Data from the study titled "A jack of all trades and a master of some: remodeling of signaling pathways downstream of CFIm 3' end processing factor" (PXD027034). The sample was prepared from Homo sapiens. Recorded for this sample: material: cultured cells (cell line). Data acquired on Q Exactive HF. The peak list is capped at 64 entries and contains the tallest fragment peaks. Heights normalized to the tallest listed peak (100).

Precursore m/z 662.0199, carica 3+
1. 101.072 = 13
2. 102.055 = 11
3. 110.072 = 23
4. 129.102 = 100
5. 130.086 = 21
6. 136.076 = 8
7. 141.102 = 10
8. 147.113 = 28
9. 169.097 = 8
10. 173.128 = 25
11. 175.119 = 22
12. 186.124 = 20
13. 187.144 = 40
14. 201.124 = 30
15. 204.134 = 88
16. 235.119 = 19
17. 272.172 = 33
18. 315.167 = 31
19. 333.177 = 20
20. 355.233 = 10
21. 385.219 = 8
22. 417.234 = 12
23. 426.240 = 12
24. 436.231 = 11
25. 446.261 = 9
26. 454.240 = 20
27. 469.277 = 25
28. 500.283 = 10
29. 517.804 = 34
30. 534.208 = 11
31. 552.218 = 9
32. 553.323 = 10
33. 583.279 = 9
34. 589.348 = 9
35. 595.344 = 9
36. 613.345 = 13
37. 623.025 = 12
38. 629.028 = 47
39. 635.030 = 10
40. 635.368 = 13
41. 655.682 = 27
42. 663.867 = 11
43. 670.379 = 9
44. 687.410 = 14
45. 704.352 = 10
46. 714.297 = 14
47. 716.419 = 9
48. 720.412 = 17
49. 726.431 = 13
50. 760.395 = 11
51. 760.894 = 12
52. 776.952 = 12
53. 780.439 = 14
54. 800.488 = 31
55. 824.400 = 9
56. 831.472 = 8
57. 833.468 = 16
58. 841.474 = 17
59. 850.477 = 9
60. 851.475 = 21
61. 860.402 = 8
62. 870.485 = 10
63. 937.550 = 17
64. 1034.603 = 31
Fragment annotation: nothing assigned
Top hit: unassigned